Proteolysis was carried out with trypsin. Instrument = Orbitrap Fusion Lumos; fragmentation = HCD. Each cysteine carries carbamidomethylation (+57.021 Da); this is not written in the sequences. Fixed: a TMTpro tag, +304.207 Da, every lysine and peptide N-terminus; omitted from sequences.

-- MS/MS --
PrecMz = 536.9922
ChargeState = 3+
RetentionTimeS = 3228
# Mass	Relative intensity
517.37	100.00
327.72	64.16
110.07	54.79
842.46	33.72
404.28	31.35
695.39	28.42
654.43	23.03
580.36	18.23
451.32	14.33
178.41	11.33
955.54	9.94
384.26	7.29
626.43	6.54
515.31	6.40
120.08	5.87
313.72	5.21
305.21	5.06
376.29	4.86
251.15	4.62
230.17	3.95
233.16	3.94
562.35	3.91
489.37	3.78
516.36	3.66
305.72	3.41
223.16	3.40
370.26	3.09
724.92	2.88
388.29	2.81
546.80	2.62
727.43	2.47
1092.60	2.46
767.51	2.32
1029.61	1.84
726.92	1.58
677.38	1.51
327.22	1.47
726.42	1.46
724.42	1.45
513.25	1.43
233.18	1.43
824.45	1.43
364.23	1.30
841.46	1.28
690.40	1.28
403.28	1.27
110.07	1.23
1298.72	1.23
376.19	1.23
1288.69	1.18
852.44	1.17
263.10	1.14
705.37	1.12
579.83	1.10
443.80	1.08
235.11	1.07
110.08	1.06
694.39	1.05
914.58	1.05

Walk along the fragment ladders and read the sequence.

From precursor m/z 536.9922 and charge 3+, the neutral mass comes to 1607.955 Da.

The y ladder begins at 19.018 (water plus a proton) and is read from the C-terminus:
y1 451.32: +432.30 = K(+304.21)
y2 580.36: +129.04 = E
y3 695.39: +115.03 = D
y4 842.46: +147.07 = F
y5 955.54: +113.08 = L/I
y6 1092.60: +137.06 = H
Gap between the last y ion and the whole peptide (MH+): 516.36 = maybe L/I + V, after taking off the terminal +304.21; order not shown

From a start of one proton (1.007), the b ions read from the N-terminal end:
b1 404.28: +403.27 = V with the terminal +304.21
b2 517.37: +113.09 = L/I
b3 654.43: +137.06 = H
b4 767.51: +113.08 = L/I
b5 914.58: +147.07 = F
b6 1029.61: +115.03 = D
Going from the last b ion to the whole peptide (MH+ minus water): 561.34 = maybe E + K(+304.21); order not shown

The spectrum matches VIHLFDEK, whose calculated mass is 1607.953 Da. The ladders do not distinguish L from I.

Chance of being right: 0.99
Ions assigned: imm H (110.07) | imm F (120.08) | internal-IH-CO (223.16) | internal-FD-CO (235.11) | internal-IH (251.15) | internal-FD (263.10) | whole tag (305.21) | b3^2 (327.72) | internal-IHL (364.23) | internal-LFD (376.19) | a1 (376.29) | b4^2 (384.26) | b1 (404.28) | y1 (451.32) | a2 (489.37) | internal-HLFD (513.25) | b6^2 (515.31) | b2 (517.37) | y6^2 (546.80) | y2-H2O (562.35) | b7^2 (579.83) | y2 (580.36) | a3 (626.43) | b3 (654.43) | y3-H2O (677.38) | y3 (695.39) | b4 (767.51) | y4-H2O (824.45) | y4 (842.46) | b5 (914.58) | y5 (955.54) | b6 (1029.61) | y6 (1092.60)